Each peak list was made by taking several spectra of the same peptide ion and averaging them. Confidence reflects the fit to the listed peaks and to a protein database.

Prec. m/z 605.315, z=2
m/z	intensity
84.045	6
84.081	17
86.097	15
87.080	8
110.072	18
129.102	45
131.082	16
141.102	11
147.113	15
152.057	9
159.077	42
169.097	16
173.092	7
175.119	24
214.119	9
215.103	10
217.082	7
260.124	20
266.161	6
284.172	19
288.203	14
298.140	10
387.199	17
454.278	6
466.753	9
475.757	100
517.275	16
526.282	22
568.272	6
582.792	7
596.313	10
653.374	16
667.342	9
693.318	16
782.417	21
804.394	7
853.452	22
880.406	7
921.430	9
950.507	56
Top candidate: SATPAQ[Deamidated]AQAVHK
Probability: 98%
Modified residues: deamidation on Q6
Bonds covered: 8 of 11
Taxon: Escherichia coli
Residues whose order the peaks leave open: S1-A2, A7-Q8, A9-V10
Interpreted peaks:
ion	m/z
immonium Q-NH3	84.045
immonium K-NH3	84.081
immonium H	110.072
y1-H2O	129.102
a2	131.082
int. PA-CO	141.102
y1	147.113
b2	159.077
int. PA	169.097
int. AT	173.092
b3	260.124
y2-H2O	266.161
y2	284.172
int. PAQ[Deamidated]	298.140
y4	454.278
y9++	475.757
y10-H2O++	517.275
y10++	526.282
int. PAQ[Deamidated]AQA	568.272
parent-H2O++	596.313
y6	653.374
y7	782.417
y8	853.452
y9	950.507

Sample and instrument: The sample analysed here came from Escherichia coli. The technique used to fragment the peptides was HCD.